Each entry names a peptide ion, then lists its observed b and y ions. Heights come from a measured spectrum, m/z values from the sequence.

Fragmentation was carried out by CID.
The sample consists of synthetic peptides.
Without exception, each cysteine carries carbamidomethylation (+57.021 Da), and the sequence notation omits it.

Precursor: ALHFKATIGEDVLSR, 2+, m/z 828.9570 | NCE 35
322.187	240	b3
375.235	30	y3
441.763	20	b8^2
469.256	250	b4
470.274	50	b9^2
474.303	250	y4
589.330	120	y5
594.833	30	y11^2
597.351	170	b5
641.843	10	b12^2
668.388	220	b6
698.385	60	b13^2
718.373	100	y6
736.896	869	y13^2
741.901	20	b14^2
769.436	120	b7
775.394	999	y7
793.438	80	y14^2
882.520	270	b8
888.479	230	y8
939.541	90	b9
989.526	549	y9
1060.563	999	y10
1068.584	80	b10
1183.611	160	b11
1188.658	569	y11
1282.679	40	b12
1335.727	370	y12
1395.763	30	b13
1472.786	10	y13
1482.795	70	b14

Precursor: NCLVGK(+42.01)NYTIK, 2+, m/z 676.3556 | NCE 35
260.197	40	y2
275.081	220	b2
357.684	10	b6^2
361.245	100	y3
388.165	460	b3
414.705	10	b7^2
482.777	20	y8^2
487.233	320	b4
524.308	90	y4
539.319	20	y9^2
544.255	30	b5
546.761	20	b9^2
603.303	10	b10^2
619.334	110	y10^2
638.351	190	y5
714.360	100	b6
808.456	90	y6
828.403	50	b7
865.478	999	y7
964.546	500	y8
991.467	70	b8
1077.630	240	y9
1092.514	60	b9
1205.598	130	b10

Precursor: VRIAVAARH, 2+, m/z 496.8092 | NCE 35
156.077	220	y1
220.653	20	b4^2
227.630	30	y4^2
256.177	80	b2
270.187	10	b5^2
277.164	20	y5^2
312.178	20	y2
312.682	30	y6^2
341.224	60	b7^2
369.261	30	b3
383.215	40	y3
419.275	999	b8^2
440.298	40	b4
447.275	20	y8^2
454.252	100	y4
539.366	50	b5
553.320	50	y5
610.404	70	b6
624.358	90	y6
681.441	130	b7
737.442	280	y7
837.542	330	b8

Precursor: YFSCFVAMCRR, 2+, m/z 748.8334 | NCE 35
311.139	325	b2
331.220	70	y2
347.168	46	y5^2
396.702	70	y6^2
398.171	186	b3
470.236	209	y7^2
491.251	163	y3
550.252	279	y8^2
558.202	116	b4
593.768	395	y9^2
622.291	93	y4
661.778	163	b10^2
667.302	395	y10^2
693.328	302	y5
705.270	999	b5
792.397	70	y6
804.339	139	b6
875.376	93	b7
939.465	70	y7
1006.416	116	b8
1099.496	23	y8
1186.528	46	y9
1322.548	441	b10

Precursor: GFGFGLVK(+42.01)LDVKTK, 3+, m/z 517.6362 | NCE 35
205.097	60	b2
262.119	10	b3
571.861	70	y10^2
645.395	50	y11^2
673.906	999	y12^2

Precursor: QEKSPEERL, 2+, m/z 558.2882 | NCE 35
258.108	70	b2
288.203	190	y2
350.169	10	b6^2
365.690	20	y6^2
386.203	80	b3
417.246	769	y3
429.738	390	y7^2
473.235	60	b4
492.741	320	b8^2
494.259	40	y8^2
546.288	50	y4
643.341	999	y5
699.331	260	b6
730.373	869	y6
828.373	30	b7
858.468	340	y7
987.511	10	y8

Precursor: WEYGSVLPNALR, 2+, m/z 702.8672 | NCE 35
288.203	70	y2
316.129	280	b2
359.240	10	y3
473.283	30	y4
479.193	130	b3
536.214	90	b4
545.306	110	y10^2
570.336	999	y5
623.246	70	b5
683.420	709	y6
722.314	170	b6
782.488	240	y7
835.398	360	b7
869.520	130	y8
926.542	330	y9
932.451	10	b8
1089.605	689	y10
1117.531	20	b10
1218.648	20	y11
1230.615	30	b11

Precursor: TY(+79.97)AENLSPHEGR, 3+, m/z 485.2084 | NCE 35
175.119	50	y1
181.095	10	y3^2
232.140	70	y2
249.625	220	y4^2
298.151	470	y5^2
341.667	140	y6^2
345.085	280	b2
361.183	130	y3
398.209	120	y7^2
416.122	100	b3
455.230	220	y8^2
498.242	110	y4
519.752	90	y9^2
545.164	80	b4
547.221	80	b9^2
555.270	669	y10^2
595.295	999	y5
611.742	60	b10^2
640.253	20	b11^2
659.207	310	b5
676.785	230	y11^2
682.327	200	y6
772.291	190	b6
795.411	60	y7
859.323	30	b7
909.454	30	y8